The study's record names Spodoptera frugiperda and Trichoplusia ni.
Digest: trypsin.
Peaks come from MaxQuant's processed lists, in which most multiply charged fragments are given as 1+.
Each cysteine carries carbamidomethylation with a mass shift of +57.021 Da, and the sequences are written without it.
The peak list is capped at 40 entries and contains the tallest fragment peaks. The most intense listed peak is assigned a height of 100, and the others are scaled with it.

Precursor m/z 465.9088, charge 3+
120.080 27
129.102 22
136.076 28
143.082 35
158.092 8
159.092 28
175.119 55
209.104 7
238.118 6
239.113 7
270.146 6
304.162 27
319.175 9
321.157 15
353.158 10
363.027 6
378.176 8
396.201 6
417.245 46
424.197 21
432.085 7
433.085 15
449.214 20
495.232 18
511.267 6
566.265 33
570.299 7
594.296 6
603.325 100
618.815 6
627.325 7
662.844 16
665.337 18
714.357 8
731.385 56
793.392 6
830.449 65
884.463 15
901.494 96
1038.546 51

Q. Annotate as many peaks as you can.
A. 175.119 (y1), 304.162 (y2), 417.245 (y3), 603.325 (y4), 731.385 (y5), 830.449 (y6), 901.494 (y7), 1038.546 (y8), 570.299 (y9²⁺), 627.325 (y10²⁺), 662.844 (y11²⁺), 143.082 (b2), 495.232 (b5), 566.265 (b6), 665.337 (b7), 793.392 (b8), 158.092 (y1-NH3), 714.357 (y5-NH3), 884.463 (y7-NH3), 511.267 (y8-NH3²⁺), 618.815 (y10-NH3²⁺), 239.113 (b3-H2O), 209.104 (int HA), 353.158 (int NTH), 424.197 (int ANTH), 159.092 (immonium W)

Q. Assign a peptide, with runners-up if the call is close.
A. AANTHAVQWLER
Reliability: 99%
Close rivals: nothing close

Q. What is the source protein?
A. Adenylosuccinate lyase (LOC118264822, A0A9R0EGT9, Spodoptera frugiperda), residues 323 to 334 (other genes whose proteins hold it: 3).

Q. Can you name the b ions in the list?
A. b2, b5, b6, b7 and b8.

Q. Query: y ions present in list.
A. y1, y2, y3, y4, y5, y6, y7, y8, y9, y10 and y11.